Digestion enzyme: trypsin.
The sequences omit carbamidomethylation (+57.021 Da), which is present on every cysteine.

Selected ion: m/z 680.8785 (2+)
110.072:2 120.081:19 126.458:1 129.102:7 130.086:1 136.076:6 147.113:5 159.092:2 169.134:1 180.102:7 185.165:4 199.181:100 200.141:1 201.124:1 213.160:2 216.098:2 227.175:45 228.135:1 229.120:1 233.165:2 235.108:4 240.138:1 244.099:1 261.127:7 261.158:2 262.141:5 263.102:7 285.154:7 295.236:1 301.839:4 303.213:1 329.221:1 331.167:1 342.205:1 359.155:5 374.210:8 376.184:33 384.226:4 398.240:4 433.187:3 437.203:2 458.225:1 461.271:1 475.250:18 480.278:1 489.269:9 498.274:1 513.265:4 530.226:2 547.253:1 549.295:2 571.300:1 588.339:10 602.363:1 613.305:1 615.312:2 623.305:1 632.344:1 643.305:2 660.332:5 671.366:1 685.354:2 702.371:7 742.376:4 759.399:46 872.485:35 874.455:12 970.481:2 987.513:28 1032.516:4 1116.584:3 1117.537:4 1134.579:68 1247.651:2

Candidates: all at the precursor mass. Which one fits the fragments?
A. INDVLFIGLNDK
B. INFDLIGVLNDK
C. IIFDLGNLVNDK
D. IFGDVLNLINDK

Final answer: C, IIFDLGNLVNDK.

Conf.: firm
Fragment matches: 199.181 -> a2, 1134.579 -> y10, 759.399 -> y7, 227.175 -> b2, 872.485 -> y8, 376.184 -> y3, 987.513 -> y9, 120.081 -> Imm-F, 475.250 -> y4, 588.339 -> y5, 489.269 -> b4, 129.102 -> y1-H2O, 285.154 -> internal LGN, 263.102 -> internal FD, 702.371 -> y6, 262.141 -> y2, 147.113 -> y1, 359.155 -> y3-NH3, 742.376 -> y7-NH3, 1117.537 -> y10-NH3, 185.165 -> internal LV-CO, 398.240 -> internal LGNL, 235.108 -> internal FD-CO, 384.226 -> internal GNLV, 1116.584 -> y10-H2O, 1247.651 -> y11, 970.481 -> y9-NH3, 213.160 -> internal LV, 233.165 -> internal IF-CO, 685.354 -> y6-NH3, 261.158 -> internal IF, 130.086 -> y1-NH3, 201.124 -> internal DL-CO, 571.300 -> y5-NH3, 228.135 -> internal NL, 602.363 -> b5, 458.225 -> y4-NH3, 200.141 -> internal NL-CO, 229.120 -> internal DL